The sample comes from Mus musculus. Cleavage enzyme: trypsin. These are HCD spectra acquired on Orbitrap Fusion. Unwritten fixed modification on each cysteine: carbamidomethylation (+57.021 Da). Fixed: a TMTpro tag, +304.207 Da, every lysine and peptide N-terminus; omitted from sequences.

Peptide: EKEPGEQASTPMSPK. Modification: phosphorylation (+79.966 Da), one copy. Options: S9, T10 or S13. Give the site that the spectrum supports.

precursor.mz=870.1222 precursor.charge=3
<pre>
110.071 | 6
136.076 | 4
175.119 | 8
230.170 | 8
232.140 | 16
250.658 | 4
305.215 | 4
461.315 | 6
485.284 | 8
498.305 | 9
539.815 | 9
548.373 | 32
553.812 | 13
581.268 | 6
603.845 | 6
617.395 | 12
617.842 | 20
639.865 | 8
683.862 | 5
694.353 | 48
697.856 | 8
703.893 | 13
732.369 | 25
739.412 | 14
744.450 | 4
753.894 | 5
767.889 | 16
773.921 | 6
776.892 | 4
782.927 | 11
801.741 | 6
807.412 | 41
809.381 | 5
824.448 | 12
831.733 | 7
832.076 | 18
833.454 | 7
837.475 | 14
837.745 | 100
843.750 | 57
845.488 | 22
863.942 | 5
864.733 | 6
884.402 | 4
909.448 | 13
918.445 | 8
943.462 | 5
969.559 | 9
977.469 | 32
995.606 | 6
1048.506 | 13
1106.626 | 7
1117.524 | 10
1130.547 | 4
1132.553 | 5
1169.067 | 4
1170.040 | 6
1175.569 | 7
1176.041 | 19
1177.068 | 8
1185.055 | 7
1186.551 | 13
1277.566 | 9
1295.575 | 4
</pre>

Localization to S13 is in line with b(10)²⁺ at 833.454 and y(5) at 943.462; localization to T10 is not. The ions b(9)²⁺ at 782.927, b(10)²⁺ at 833.454 and y(5) at 943.462 fit S13 and not S9. The site is S13: EKEPGEQASTPMS(ph)PK.

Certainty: 99%
Ion assignments:
intact tag	305.215
b(3)²⁺	498.305
y(2)	548.373
y(3)-H3PO4	617.395
b(6)²⁺	639.865
b(7)²⁺	703.893
b(8)²⁺	739.412
b(9)-H2O²⁺	773.921
b(9)²⁺	782.927
b(10)-H2O²⁺	824.448
b(10)²⁺	833.454
y(5)-H3PO4	845.488
y(5)	943.462
b(3)	995.606